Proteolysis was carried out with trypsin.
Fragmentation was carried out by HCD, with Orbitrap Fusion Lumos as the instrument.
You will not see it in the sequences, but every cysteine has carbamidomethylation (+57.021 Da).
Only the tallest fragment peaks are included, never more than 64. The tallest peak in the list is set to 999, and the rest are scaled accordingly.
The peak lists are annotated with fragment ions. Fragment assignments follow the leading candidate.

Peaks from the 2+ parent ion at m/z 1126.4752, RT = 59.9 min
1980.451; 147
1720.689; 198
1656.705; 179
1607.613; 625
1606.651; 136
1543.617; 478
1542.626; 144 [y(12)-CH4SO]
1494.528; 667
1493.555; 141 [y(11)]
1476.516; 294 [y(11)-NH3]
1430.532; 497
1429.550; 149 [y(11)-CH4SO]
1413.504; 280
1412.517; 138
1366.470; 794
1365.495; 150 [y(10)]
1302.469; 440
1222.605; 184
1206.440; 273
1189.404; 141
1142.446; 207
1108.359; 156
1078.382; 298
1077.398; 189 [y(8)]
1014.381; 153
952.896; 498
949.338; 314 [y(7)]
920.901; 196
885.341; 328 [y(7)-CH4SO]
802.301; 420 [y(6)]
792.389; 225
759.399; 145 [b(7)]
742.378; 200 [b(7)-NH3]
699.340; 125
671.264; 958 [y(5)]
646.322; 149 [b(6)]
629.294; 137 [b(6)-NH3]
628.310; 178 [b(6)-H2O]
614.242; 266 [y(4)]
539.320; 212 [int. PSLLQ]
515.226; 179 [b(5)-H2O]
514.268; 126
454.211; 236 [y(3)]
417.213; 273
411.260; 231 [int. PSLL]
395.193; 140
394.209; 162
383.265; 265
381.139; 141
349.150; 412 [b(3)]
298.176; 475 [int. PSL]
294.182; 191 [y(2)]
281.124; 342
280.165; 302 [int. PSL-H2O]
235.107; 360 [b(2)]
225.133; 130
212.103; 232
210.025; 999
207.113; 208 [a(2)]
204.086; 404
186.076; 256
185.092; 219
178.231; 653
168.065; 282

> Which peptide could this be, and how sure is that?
{"YANPSLLQCQQM[+15.9949]MGCCFK": "probable"}

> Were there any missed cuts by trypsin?
None were missed.

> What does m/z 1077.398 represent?
Peak m/z 1077.398 -> y(8): the last 8 residues (QMMGCCFK), charge 1+.

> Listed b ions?
b2, b3, b6 and b7.

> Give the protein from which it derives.
Clip domain-containing protein (A0A8W8L2E2, Magallana gigas), residues 135 to 152; it is shared, with other genes numbering 1.